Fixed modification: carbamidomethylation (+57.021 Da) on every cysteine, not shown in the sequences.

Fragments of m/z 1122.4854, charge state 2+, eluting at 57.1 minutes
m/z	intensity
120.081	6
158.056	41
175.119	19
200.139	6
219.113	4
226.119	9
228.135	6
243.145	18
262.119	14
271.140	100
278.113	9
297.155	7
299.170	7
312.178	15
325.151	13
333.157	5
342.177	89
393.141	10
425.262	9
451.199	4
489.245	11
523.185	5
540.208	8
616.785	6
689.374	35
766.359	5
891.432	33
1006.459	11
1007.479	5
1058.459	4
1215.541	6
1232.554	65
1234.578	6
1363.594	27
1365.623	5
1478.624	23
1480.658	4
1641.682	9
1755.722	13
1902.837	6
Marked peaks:
mz,ion
120.081,imm. F
158.056,b1
175.119,y1
219.113,internal-AF
243.145,a2
262.119,internal-FN
271.140,b2
278.113,internal-NY
312.178,y2
325.151,b3-NH3
333.157,internal-AFN
342.177,b3
393.141,internal-NYD
425.262,y3
489.245,b4
540.208,internal-FNYD
616.785,y10(2+)
689.374,y5
766.359,b6
891.432,y7
1006.459,y8
1232.554,y10
1363.594,y11
1478.624,y12
1641.682,y13
1755.722,y14
Proposed sequence: (carb)-NIAFNYDMPEDSDTYLHR
Confidence: 99%
Modified residues: carbamylation on the N-terminus; Theoretical neutral mass: 2242.9589 Da; Protein's organism: Homo sapiens; Order not shown by the fragments: P9-E10, S12-D13, T14-Y15

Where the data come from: Organism: Homo sapiens. Sample details: clinical group: histologically normal; time: adult; material: monocytes; extract: basic reversed-phase peptide fractionation; method: basic reversed-phase fractionation, LTQ Orbitrap Elite; fraction: 03. Fragmentation method: HCD.